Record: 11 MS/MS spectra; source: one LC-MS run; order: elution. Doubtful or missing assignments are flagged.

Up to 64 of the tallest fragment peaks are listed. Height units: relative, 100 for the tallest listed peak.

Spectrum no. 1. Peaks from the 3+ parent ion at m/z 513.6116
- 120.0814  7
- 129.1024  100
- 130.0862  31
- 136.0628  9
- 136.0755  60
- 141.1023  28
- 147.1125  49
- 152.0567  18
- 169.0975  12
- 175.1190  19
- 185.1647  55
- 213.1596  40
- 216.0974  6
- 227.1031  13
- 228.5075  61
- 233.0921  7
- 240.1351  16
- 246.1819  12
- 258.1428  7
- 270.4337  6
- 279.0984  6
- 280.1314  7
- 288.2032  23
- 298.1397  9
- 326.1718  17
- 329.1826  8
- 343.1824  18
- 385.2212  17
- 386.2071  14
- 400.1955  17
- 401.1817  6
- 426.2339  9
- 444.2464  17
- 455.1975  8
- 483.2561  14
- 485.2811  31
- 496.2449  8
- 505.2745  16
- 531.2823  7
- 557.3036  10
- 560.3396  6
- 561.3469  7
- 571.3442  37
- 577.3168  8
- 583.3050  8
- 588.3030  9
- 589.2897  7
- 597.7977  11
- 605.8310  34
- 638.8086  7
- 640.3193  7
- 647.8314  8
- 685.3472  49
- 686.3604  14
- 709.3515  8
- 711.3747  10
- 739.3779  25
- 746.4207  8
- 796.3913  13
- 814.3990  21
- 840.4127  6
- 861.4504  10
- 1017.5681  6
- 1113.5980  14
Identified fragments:
mz,ion
147.11,y1 +K
246.18,y2 +V
571.34,y5 +PEV
1113.60,y9
557.30,y9(2+)
605.83,y10(2+) +P
258.14,b2 +KE
329.18,b3 +A
426.23,b4 +P
597.80,b10(2+)
129.10,y1-H2O
130.09,y1-NH3
240.14,b2-H2O
505.27,b5-H2O
589.29,b10-NH3(2+)
638.81,b11-NH3(2+)
280.13,int EAP-H2O
298.14,int EAP
326.17,int PEV
455.20,int PPME
Leading candidate: KEAPPMEK(+57.02)PEVVK
Confidence: very low
Alternative assignments: KEAPPM(+57.02)EKPEVVK - very low; KEAPPME(+57.02)KPEVVK - very low

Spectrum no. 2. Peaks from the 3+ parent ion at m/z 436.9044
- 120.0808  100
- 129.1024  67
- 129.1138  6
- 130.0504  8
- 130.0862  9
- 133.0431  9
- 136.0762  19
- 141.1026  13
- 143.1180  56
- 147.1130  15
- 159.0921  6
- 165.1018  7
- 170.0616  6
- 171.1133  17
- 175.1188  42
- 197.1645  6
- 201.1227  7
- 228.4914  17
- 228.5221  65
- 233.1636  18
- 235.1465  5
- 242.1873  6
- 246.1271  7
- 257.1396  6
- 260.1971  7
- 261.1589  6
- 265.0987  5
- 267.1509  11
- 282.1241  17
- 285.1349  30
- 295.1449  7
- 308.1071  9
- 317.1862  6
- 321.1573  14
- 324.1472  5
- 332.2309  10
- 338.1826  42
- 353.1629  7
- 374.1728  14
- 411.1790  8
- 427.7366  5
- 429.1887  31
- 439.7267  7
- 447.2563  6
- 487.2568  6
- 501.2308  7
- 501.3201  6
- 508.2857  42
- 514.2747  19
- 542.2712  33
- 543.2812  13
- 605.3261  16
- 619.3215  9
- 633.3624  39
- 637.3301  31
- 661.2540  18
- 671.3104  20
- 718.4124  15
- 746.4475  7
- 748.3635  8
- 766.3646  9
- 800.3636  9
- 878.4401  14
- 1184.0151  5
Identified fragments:
mz,ion
147.11,y1 +K
332.23,y2 +K(+57.02)
447.26,y3 +D
605.33,y5 +SA
718.41,y6 +L
878.44,y7 +C(+57.02)
439.73,y7(2+)
171.11,b2 +AV
129.10,y1-H2O
130.09,y1-NH3
143.12,a2
120.08,imm F
133.04,imm C(cam)
Leading candidate: AVIFC(+57.02)LSADK(+57.02)K
Confidence: moderate

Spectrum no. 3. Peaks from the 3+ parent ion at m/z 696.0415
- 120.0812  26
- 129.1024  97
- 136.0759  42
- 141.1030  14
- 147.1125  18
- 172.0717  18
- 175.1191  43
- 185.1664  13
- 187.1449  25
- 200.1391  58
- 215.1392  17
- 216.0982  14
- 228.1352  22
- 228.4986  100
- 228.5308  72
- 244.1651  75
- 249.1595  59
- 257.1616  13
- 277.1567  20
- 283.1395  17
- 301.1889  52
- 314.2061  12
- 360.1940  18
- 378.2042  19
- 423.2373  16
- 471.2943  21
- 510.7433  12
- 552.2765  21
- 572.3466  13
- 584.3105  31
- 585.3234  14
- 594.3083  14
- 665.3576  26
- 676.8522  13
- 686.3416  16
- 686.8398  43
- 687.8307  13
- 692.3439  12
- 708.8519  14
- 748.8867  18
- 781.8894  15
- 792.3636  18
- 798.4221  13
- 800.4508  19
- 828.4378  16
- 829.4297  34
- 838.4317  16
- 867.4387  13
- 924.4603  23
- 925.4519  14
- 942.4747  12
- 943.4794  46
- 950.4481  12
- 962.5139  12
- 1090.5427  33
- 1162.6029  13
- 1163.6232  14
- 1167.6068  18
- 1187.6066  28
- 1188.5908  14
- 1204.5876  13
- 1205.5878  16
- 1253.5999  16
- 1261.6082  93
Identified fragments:
mz,ion
147.11,y1 +K
244.17,y2 +P
1167.61,y10
584.31,y10(2+)
692.34,y12(2+) +TD
748.89,y13(2+) +L
798.42,y14(2+) +V
277.16,b2 +LY
378.20,b3 +T
129.10,y1-H2O
360.19,b3-H2O
572.35,b5-H2O
249.16,a2
314.21,int TLV
136.08,imm Y
Leading candidate: LYTLVLTDPDAPSRK(+57.02)DPK
Confidence: very low
Alternative assignments: LYTLVLTDPDAPSRKD(+57.02)PK - very low; LYTLVLTDPD(+57.02)APSRKDPK - very low

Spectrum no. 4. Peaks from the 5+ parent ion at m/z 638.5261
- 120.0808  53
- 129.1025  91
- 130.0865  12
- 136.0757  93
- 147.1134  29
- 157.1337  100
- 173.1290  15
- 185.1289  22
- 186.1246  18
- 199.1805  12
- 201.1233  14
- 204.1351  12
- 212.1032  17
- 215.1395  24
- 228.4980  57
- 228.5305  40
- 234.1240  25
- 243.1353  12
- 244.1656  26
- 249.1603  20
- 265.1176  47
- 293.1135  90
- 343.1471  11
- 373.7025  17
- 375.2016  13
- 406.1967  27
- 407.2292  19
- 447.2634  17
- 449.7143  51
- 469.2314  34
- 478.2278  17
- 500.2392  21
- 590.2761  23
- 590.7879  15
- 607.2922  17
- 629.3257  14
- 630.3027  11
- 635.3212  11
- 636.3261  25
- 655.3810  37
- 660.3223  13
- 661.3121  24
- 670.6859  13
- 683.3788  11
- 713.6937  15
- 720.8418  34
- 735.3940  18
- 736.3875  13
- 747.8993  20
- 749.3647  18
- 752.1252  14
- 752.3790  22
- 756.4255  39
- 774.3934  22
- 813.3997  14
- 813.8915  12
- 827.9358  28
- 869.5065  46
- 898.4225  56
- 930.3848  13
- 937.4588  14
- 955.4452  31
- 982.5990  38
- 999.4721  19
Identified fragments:
mz,ion
147.11,y1 +K
607.29,y5
898.42,y8 +PGH
449.71,y8(2+)
999.47,y9 +T
500.24,y9(2+)
720.84,y13(2+)
813.40,y14(2+) +K(+57.02)
670.69,y18(3+)
713.69,y19(3+) +E
185.13,b2 +AL
661.31,b6
774.39,b7 +I
937.46,b8 +Y
469.23,b8(2+)
129.10,y1-H2O
130.09,y1-NH3
660.32,b12-H2O(2+)
157.13,a2
244.17,a3
343.15,int PNM
406.20,int YLE
136.08,imm Y
Leading candidate: ALSDHHIYLEGTLLK(+57.02)PNMVTPGHAC(+57.02)TQK
Confidence: very low

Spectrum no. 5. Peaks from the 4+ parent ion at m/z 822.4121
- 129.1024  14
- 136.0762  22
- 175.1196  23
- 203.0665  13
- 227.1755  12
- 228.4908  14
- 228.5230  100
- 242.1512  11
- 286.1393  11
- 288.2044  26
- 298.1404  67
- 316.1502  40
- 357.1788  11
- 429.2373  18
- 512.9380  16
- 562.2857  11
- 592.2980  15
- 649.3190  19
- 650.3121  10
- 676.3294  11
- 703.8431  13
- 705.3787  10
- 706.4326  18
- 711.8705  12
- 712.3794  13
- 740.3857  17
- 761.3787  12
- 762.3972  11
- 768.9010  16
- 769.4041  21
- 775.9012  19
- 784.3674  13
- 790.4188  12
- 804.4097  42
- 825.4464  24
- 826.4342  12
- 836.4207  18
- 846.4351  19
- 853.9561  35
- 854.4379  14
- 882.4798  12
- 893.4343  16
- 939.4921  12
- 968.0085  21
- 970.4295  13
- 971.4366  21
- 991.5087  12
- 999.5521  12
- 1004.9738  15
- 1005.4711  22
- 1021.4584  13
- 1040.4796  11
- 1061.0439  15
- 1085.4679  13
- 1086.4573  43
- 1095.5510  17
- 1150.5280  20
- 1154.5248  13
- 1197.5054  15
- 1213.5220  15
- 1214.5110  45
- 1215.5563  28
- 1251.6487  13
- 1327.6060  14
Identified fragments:
mz,ion
562.29,y5
649.32,y6 +S
762.40,y7 +L
893.43,y8 +M
740.39,b14(2+)
775.90,b15(2+) +A
825.45,b16(2+) +V
939.49,b18(2+) +LD
968.01,b19(2+) +G
1061.04,b21(2+) +AD
129.10,y1-H2O
316.15,y6-H2O(2+)
Leading candidate: KPRPTRAEGSDVANAVLDGADC(+57.02)IMLSGE(+57.02)TAK
Confidence: very low
Alternative assignments: KPRPTRAEGSDVANAVLDGADC(+57.02)IMLSGETAK(+57.02) - very low

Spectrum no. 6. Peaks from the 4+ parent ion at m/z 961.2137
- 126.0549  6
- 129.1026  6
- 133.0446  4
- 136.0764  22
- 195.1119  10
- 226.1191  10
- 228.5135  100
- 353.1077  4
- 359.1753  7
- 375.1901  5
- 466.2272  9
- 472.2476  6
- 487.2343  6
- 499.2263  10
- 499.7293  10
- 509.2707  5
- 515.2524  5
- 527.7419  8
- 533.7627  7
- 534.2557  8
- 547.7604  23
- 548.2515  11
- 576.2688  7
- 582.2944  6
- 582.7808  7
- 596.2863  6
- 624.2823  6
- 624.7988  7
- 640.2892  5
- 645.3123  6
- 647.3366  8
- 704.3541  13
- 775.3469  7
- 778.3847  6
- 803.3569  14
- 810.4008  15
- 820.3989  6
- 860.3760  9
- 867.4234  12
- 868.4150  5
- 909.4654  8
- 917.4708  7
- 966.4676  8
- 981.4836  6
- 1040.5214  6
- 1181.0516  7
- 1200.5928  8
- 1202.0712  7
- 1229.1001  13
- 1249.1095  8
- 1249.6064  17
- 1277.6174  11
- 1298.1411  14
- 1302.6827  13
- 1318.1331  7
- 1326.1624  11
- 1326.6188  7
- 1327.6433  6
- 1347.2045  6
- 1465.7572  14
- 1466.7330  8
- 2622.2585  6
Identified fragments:
mz,ion
647.34,y6
810.40,y7 +Y
909.47,y8 +V
1040.52,y9 +M
1229.10,y22(2+)
1277.62,y23(2+) +P
1326.16,y24(2+) +P
981.48,y27(3+) +PPP
803.36,b7
499.23,b9(2+) +PP
547.76,b10(2+) +P
596.29,b11(2+) +P
129.10,y1-H2O
136.08,imm Y
499.73,b9(2+) isotope
Leading candidate: YGPQYGHPPPPPPPPEYGPH(+57.02)ADSPVLMVYGLDQSK
Confidence: very low
Alternative assignments: YGPQYGHPPPPPPPPEYGPHADSPVLMVYGLD(+57.02)QSK - very low; YGPQYGHPPPPPPPPEYGPHAD(+57.02)SPVLMVYGLDQSK - very low; YGPQYGHPPPPPPPPE(+57.02)YGPHADSPVLMVYGLDQSK - very low

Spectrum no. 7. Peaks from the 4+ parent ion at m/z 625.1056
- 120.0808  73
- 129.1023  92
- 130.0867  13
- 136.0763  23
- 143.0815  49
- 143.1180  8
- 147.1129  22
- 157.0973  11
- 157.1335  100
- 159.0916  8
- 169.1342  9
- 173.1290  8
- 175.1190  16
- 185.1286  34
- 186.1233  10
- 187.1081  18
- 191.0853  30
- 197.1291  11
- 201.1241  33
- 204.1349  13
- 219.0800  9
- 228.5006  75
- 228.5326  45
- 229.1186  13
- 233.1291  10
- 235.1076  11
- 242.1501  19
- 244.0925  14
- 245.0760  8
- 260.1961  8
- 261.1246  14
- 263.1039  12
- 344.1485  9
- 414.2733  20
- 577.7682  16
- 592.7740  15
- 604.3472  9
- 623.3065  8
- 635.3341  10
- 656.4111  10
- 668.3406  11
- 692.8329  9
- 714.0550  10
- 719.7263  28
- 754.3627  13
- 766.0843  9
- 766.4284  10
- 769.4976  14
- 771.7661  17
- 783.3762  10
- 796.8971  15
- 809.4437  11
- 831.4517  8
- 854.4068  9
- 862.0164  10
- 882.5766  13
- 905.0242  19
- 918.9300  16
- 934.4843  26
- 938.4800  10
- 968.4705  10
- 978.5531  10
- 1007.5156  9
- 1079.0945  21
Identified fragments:
mz,ion
147.11,y1 +K
260.20,y2 +L
414.27,y4 +PG
656.41,y6 +NK
769.50,y7 +L
882.58,y8 +L
905.02,y15(2+)
978.55,y16(2+) +F
1079.09,y18(2+) +SN
719.73,y18(3+)
771.77,y20(3+) +GV
809.44,y21(3+) +L
185.13,b2 +AL
242.15,b3 +G
623.31,b11(2+)
129.10,y1-H2O
130.09,y1-NH3
157.13,a2
120.08,imm F
Leading candidate: ALGVSNFSH(+57.02)FQIEKLLNKPGLK
Confidence: low
Alternative assignments: ALGVSNFSHFQIEK(+57.02)LLNKPGLK - very low; ALGVSNFSHFQIE(+57.02)KLLNKPGLK - very low

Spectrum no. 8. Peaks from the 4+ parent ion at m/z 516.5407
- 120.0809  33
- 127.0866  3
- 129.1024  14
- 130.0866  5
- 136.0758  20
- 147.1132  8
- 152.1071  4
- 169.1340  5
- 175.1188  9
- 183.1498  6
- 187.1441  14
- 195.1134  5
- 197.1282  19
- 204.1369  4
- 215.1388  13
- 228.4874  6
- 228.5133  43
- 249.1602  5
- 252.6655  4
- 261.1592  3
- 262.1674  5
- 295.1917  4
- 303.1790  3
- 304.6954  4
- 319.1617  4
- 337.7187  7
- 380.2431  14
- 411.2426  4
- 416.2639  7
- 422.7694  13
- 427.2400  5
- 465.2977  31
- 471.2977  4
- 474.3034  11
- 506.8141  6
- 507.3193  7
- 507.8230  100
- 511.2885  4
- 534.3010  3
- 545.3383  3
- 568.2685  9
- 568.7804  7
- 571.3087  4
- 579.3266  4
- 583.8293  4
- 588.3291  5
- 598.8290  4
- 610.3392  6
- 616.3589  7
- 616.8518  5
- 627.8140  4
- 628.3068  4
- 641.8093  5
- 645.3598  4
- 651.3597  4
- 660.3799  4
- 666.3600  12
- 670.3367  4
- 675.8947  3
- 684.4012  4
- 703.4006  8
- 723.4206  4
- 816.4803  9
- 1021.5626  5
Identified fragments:
mz,ion
147.11,y1 +K
610.34,y4 +MK(+57.02)F
723.42,y5 +I
588.33,y9(2+)
616.85,y10(2+) +G
571.31,b5
684.40,b6 +I
129.10,y1-H2O
130.09,y1-NH3
534.30,b10-NH3(2+)
120.08,imm F
Leading candidate: IAKEEIFGPVQQIMK(+57.02)FK
Confidence: very low
Alternative assignments: IAKEEIFGPVQQIM(+57.02)KFK - very low

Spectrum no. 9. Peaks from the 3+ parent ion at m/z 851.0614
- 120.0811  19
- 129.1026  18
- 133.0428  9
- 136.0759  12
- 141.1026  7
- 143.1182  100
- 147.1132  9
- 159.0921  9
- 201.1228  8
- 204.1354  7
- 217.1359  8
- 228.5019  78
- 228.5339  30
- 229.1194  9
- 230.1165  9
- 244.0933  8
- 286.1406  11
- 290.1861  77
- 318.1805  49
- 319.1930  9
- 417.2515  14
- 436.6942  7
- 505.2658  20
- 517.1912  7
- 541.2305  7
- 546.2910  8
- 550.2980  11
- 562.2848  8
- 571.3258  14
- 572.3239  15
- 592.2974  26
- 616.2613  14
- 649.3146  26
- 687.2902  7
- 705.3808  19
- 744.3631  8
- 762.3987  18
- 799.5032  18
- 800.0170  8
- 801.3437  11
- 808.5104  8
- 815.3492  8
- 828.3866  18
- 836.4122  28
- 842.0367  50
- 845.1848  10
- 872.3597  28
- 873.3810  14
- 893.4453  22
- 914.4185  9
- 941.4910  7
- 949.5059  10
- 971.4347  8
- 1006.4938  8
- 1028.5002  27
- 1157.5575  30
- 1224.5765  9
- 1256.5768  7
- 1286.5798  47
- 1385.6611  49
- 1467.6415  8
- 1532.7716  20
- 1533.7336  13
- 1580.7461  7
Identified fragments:
mz,ion
147.11,y1 +K
319.19,y3 +TA
505.27,y5 +GE
592.30,y6 +S
705.38,y7 +L
836.41,y8 +M
949.51,y9 +I
1224.58,y11 +DC(+57.02)
1467.64,y14 +DGA
1580.75,y15 +L
517.19,b5
616.26,b6 +V
687.29,b7 +A
801.34,b8 +N
872.36,b9 +A
971.43,b10 +V
1256.58,b13 +LDG
129.10,y1-H2O
201.12,y2-NH3
230.12,a2
244.09,int DGA
286.14,int DVA
133.04,imm C(cam)
Leading candidate: (+57.02)-AEGSDVANAVLDGADC(+57.02)IMLSGETAK
Confidence: very low
Alternative assignments: AEGSD(+57.02)VANAVLDGADC(+57.02)IMLSGETAK - very low; AE(+57.02)GSDVANAVLDGADC(+57.02)IMLSGETAK - very low

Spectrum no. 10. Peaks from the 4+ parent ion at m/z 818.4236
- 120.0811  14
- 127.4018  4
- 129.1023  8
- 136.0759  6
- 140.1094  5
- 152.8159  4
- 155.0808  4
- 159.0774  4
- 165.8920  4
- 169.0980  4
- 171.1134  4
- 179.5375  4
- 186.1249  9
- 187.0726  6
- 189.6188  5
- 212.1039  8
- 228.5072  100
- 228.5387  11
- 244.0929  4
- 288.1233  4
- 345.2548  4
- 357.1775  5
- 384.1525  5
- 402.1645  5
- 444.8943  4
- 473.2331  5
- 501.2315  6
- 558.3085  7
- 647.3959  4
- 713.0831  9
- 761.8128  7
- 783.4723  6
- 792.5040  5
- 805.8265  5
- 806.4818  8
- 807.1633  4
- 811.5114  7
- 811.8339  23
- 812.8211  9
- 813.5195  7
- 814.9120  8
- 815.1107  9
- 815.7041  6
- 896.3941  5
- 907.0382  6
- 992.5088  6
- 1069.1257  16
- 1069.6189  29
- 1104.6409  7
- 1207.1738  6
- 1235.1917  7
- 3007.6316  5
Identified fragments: -
Leading candidate: none found

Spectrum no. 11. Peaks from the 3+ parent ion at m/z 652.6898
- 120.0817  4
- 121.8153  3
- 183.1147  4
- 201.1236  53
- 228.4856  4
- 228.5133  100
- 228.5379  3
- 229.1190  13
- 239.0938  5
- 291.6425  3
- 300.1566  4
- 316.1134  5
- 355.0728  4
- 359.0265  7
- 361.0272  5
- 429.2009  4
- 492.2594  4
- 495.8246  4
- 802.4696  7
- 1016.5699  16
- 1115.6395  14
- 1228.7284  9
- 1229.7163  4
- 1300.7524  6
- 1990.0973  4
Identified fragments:
mz,ion
802.47,y6
1016.57,y8 +DV
1115.64,y9 +V
1228.73,y10 +L
229.12,b2 +DL
300.16,b3 +A
201.12,a2
316.11,int ADE
429.20,int LADE
Leading candidate: DLADELALVDVIEDK(+57.02)LK
Confidence: very low
Alternative assignments: DLADELALVDVIED(+57.02)KLK - very low; DLADELALVDVIE(+57.02)DKLK - very low

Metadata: Species: Homo sapiens. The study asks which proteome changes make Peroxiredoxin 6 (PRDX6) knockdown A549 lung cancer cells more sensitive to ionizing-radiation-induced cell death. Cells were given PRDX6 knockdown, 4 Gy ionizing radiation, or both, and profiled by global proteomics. The sample: strain: A549; material: cells. Proteins were digested with trypsin. Acquired on Orbitrap Exploris 480 with HCD.